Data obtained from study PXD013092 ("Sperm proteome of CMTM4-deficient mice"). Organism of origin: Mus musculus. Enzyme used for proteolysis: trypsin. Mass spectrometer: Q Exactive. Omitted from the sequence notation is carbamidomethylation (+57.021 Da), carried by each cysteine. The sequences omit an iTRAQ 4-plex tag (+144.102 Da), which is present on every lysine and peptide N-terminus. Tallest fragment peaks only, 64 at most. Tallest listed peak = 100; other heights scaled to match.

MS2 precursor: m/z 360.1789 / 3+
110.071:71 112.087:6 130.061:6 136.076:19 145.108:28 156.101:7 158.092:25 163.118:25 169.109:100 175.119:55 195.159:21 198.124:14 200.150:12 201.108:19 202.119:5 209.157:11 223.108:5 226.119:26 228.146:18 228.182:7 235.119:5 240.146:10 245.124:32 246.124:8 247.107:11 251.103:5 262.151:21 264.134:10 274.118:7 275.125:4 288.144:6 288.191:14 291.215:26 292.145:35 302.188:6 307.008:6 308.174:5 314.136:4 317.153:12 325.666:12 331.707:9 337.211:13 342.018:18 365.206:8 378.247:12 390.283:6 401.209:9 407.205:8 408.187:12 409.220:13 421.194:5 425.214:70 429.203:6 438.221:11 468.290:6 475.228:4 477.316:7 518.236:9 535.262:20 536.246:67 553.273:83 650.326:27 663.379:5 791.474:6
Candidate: M[Oxidation]HPQYSR
How sure: high
Modifications: oxidation on M1 | Calculated mass: 1077.5147 Da | Matched intensity: 59% | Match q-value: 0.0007 | Precursor neutral mass: 1077.515 Da
Labelled peaks:
553.273 y4
110.071 imm(H)
425.214 y3
536.246 y4-NH3
175.119 y1
292.145 b1
245.124 y2-NH3
145.108 cleaved tag
650.326 y5
226.119 internal PQ
158.092 y1-NH3
262.151 y2
535.262 y4-H2O
136.076 imm(Y)
198.124 internal PQ-CO
325.666 y5++
408.187 y3-NH3
317.153 y5-NH3++
401.209 a2
365.206 b2-CH4SO
407.205 y3-H2O
112.087 imm(R-NH3)
429.203 b2
235.119 internal HP
251.103 internal YS
223.108 internal YS-CO